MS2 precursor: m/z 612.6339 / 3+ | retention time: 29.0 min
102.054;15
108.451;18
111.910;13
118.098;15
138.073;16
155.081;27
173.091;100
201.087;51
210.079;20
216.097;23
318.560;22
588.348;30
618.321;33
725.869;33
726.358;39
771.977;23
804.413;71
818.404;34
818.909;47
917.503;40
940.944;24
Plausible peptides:
1) AEGQNTGNFLTDRPSTK	low, 45%
2) AEGQNTGNFITDRPSTK	low, 45%
Mass alone cannot separate the I and L versions.
Assigned peaks (first sequence): [(102.05, "immonium E"), (173.09, "a2"), (201.09, "b2"), (216.10, "internal NT"), (588.35, "y5"), (618.32, "y11++"), (725.87, "y13++"), (804.41, "y7"), (818.40, "y15++"), (818.91, "y15++ iso1"), (917.50, "y8")]

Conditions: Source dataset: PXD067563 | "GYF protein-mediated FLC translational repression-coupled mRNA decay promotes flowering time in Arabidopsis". Sample organism: Arabidopsis thaliana. The sample: material: seedlings; time: 1 week old; genotype: gyf-1 complemented with pGYF1-GYF1-GFP; treatment: GFP-Trap pull-down; extract: GFP-Trap immunoprecipitate, on-bead digest. Digestion was done with trypsin. How were the spectra acquired? On Orbitrap Eclipse, using HCD.